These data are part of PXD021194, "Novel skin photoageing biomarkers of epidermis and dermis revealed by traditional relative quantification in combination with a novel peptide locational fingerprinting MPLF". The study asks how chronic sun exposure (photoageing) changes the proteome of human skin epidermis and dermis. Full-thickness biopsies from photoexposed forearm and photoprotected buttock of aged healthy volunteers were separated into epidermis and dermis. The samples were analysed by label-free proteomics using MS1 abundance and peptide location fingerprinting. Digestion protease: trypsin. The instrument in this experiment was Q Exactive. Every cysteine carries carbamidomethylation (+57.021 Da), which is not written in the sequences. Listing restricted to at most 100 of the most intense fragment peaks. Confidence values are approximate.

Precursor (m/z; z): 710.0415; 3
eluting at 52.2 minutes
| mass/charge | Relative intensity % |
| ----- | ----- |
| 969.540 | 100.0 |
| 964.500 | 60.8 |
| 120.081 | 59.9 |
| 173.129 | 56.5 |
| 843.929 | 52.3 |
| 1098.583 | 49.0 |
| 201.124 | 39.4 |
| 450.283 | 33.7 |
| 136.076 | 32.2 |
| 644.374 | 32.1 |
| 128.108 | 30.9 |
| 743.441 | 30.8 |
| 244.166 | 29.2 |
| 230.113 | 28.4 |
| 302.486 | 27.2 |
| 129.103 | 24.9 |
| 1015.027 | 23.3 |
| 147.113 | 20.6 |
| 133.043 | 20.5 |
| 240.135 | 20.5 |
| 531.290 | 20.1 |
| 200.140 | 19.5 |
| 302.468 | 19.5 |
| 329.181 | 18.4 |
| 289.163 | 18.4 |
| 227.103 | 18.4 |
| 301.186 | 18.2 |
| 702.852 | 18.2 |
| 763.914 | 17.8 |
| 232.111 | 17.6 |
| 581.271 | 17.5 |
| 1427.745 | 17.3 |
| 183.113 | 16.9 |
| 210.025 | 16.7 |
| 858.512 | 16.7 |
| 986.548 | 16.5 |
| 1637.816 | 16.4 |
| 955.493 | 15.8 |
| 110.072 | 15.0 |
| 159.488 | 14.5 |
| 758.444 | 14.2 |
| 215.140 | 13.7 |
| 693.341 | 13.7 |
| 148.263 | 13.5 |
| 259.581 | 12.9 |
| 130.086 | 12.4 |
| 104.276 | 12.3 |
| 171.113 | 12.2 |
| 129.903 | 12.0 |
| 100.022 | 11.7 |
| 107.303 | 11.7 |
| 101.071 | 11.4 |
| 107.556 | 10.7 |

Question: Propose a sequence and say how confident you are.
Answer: VTGAICVNSKEPEVLLENR (99%)

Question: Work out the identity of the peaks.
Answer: 133.043 imm(C(cam)), 173.129 a2+, 183.113 b2-H2O+, 201.124 b2+, 227.103 internal EP, 230.113 internal TGA, 240.135 b3-H2O+, 289.163 y2+, 301.186 a4+, 329.181 b4+, 531.290 y4+, 644.374 y5+, 693.341 b13++, 743.441 y6+, 763.914 y13++, 843.929 y14++, 955.493 y17-H2O++, 964.500 y17++, 969.540 y8+, 1015.027 y18++, 1098.583 y9+, 1427.745 y12+